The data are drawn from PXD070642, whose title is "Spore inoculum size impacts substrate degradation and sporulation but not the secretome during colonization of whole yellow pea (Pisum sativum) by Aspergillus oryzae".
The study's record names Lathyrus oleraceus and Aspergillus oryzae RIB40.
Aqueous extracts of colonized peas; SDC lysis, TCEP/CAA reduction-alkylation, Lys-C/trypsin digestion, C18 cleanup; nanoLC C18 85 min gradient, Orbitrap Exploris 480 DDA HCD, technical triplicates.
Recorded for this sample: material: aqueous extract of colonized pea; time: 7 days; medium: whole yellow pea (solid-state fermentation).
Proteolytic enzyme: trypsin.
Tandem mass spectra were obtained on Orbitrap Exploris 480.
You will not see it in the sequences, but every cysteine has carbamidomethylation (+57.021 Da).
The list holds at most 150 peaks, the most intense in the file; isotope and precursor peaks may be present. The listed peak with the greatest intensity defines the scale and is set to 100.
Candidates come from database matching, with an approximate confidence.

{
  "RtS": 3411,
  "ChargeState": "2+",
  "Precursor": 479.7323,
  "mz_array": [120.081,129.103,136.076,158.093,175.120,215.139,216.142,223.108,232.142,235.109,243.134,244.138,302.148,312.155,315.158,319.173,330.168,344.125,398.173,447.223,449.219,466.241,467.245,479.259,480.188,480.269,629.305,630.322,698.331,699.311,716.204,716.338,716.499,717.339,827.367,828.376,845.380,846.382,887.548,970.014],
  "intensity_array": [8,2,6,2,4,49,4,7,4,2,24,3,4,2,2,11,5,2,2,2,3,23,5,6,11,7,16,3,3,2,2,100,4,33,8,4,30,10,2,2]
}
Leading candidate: LESYFSGR
Posterior probability: 99%
Modified residues: none
Chemical formula: C43H63N11O14
Calculated monoisotopic mass: 957.4556 Da
Protein match: Formate dehydrogenase (AO090701000046, Q2U9F8)
Protein positions: 327-334
Species: Aspergillus oryzae
Order not shown by the fragments: none
Explained peaks: 175.120 = y1, 232.142 = y2, 319.173 = y3, 466.241 = y4, 629.305 = y5, 315.158 = y5^2, 716.338 = y6, 845.380 = y7, 243.134 = b2, 330.168 = b3, 158.093 = y1-17, 302.148 = y3-17, 449.219 = y4-17, 698.331 = y6-18, 699.311 = y6-17, 827.367 = y7-18, 312.155 = b3-18, 215.139 = a2, 235.109 = internal-FS, 398.173 = internal-SYF, 120.081 = imm(F), 136.076 = imm(Y), 216.142 = a2 M+1, 244.138 = b2 M+1, 467.245 = y4 M+1, 717.339 = y6 M+1, 828.376 = y7-18 M+1, 846.382 = y7 M+1